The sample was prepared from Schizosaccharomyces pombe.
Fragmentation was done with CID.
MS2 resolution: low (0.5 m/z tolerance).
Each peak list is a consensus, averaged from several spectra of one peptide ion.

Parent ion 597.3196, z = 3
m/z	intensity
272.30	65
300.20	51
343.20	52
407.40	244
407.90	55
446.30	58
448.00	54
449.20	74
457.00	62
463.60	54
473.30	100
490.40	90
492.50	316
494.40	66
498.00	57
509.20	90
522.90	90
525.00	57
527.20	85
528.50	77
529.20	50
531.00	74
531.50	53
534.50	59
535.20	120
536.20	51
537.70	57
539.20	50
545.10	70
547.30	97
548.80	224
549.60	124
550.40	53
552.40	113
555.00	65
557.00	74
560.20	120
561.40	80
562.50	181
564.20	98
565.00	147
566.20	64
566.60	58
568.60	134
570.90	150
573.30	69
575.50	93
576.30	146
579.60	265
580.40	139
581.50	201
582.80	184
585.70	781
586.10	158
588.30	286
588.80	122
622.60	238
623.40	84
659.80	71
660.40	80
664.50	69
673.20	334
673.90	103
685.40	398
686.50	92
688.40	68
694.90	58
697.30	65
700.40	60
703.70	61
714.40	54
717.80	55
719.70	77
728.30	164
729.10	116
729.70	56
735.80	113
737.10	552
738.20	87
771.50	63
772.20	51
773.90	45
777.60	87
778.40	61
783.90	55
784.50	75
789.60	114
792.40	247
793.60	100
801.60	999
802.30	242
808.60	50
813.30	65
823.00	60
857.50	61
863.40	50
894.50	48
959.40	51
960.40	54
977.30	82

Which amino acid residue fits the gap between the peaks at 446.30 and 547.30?
Between the peaks lies a gap of 101.00, matching threonine (T), for which the residue mass is 101.05.

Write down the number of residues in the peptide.
Its length is 16 residues.

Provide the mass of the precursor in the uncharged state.
1788.937 Da. Working: subtract the proton mass 1.00728 from the m/z, then multiply by 3.

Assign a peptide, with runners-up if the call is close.
STEQTFIAVKPDAVQR - secure

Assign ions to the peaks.
407.40 -> y7++; 446.30 -> b4; 473.30 -> y4; 492.50 -> y9++; 547.30 -> b5; 548.80 -> y10++; 568.60 -> y15+++; 588.30 -> y5; 622.60 -> y11++; 673.20 -> y12++; 685.40 -> y6; 686.50 -> y6 M+1; 737.10 -> y13++; 801.60 -> y14++

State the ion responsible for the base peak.
m/z 801.60 corresponds to y14++, i.e. the last 14 residues (EQTFIAVKPDAVQR), charge 2+.

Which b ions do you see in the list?
b4 and b5.

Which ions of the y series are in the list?
y4, y5, y6, y7, y9, y10, y11, y12, y13, y14 and y15.